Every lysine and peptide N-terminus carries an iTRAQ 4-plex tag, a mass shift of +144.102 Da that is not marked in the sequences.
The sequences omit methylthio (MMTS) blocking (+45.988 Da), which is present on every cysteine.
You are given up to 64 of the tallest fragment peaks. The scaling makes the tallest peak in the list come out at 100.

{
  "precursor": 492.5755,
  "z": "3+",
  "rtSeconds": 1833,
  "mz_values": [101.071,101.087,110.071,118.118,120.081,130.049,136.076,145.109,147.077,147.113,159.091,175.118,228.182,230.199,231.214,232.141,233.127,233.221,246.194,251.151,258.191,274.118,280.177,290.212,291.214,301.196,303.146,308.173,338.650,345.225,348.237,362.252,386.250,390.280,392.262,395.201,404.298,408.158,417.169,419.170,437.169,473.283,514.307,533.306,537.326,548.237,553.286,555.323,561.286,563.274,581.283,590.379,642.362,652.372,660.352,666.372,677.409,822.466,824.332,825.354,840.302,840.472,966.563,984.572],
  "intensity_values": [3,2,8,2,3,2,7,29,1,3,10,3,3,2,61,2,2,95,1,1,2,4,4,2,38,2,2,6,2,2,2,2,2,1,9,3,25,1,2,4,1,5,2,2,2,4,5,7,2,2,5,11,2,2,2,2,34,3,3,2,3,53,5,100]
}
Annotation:
- 291.214: y1+
- 392.262: y2+
- 555.323: y3+
- 652.372: y4+
- 232.141: b1+
- 345.225: b2+
- 473.283: b3+
- 824.332: b6+
- 101.071: immonium Q
- 136.076: immonium Y
- 145.109: cleaved tag
Peptide call: SLQCSDPYTK (90%)
PTMs: only the fixed ones
Calculated monoisotopic mass: 1474.7040 Da
Precursor error: +0.5 ppm
Bonds covered: 7 of 9
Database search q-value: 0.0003
Observed mass: 1474.705 Da

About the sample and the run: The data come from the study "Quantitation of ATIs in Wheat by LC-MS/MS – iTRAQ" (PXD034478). The study's record names Triticum aestivum and Triticum turgidum subsp. durum. Recorded for this sample: material: wholemeal flour (grain); extract: total extractable protein (50% 1-propanol, Tris-HCl, DTT), tryptic peptides; itraq mix: control cultivar (114, 116) and ATI-silenced line (115, 117). Enzyme: trypsin. Mass spectrometer: Q Exactive HF.